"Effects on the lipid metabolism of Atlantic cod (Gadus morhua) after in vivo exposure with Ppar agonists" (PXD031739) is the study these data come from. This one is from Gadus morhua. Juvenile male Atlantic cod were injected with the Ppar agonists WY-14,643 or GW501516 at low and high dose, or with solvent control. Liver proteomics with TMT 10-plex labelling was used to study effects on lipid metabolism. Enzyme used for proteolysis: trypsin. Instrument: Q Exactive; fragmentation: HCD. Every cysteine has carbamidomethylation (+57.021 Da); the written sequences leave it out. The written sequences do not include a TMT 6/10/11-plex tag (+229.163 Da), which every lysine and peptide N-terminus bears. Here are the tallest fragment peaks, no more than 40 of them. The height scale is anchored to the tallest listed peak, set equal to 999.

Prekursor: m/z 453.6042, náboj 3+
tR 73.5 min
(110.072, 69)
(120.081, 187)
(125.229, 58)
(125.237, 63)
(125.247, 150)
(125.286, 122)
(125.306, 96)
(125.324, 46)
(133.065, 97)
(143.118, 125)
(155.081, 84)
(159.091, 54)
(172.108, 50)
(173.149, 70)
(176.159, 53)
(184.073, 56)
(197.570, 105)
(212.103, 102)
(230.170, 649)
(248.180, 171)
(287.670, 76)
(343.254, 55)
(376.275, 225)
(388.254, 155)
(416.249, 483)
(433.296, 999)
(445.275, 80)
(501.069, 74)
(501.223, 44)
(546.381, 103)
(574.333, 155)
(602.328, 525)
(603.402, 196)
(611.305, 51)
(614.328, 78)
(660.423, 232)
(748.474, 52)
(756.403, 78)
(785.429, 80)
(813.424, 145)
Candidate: WWPGGLGK (prob. 0.99)
Chemical formula: C61[13C]8H101N13[15N]2O13; Explained intensity: 68%; Bond coverage: 7 of 7; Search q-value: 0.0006; Protein: Acyl-coenzyme A oxidase (ACOX1, A0A8C5AR38); Location: 166-173; Protein's organism: Gadus morhua; Observed mass: 1357.791 Da; Residues the ladder does not order: none
What each peak is:
* 155.081 = PG internal
* 159.091 = imm W
* 212.103 = PGG internal
* 230.170 = cleaved tag
* 376.275 = y1+
* 388.254 = a1+
* 416.249 = b1+
* 433.296 = y2+
* 546.381 = y3+
* 574.333 = a2+
* 602.328 = b2+
* 603.402 = y4+
* 660.423 = y5+
* 756.403 = b4+
* 785.429 = a5+
* 813.424 = b5+